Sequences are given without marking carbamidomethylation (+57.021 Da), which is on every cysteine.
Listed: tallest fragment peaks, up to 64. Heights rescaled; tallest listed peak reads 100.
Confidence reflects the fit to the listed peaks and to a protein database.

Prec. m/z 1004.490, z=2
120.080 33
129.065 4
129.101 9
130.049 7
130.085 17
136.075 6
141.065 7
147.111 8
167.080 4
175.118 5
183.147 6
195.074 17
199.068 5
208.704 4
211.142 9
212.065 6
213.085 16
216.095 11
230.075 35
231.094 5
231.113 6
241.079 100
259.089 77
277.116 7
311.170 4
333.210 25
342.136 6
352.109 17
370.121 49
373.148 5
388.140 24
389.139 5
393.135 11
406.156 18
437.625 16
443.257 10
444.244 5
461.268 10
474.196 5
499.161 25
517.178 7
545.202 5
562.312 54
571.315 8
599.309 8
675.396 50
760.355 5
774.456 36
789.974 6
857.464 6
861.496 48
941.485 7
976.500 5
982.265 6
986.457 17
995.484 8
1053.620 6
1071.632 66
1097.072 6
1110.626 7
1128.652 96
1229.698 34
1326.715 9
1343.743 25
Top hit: EEEEFNTGPLSVLTQSVK with an M+1 precursor, probability 0.90
Modified residues: none; Calculated mass: 2005.9844 Da; Bond coverage: 12 of 17; Source protein: Small nuclear ribonucleoprotein Sm D2 (SNRPD2, P62316); Taxon: Homo sapiens; Measured neutral mass: 2006.965 Da (M+1 peak)
Marked peaks:
147.111,y1
333.210,y3
461.268,y4
562.312,y5
675.396,y6
861.496,y8
1071.632,y10
1128.652,y11
1229.698,y12
1343.743,y13
259.089,b2
517.178,b4
129.101,y1-18
130.085,y1-17
443.257,y4-18
444.244,y4-17
1053.620,y10-18
1326.715,y13-17
241.079,b2-18
370.121,b3-18
499.161,b4-18
231.094,a2
995.484,prec-17^2
183.147,int(PL-28)
211.142,int(PL)
216.095,int(NT)
277.116,int(EF)
406.156,int(EEF)
120.080,imm(F)

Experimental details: The origin of the sample is Homo sapiens. Digestion enzyme: trypsin. Fragmentation | HCD.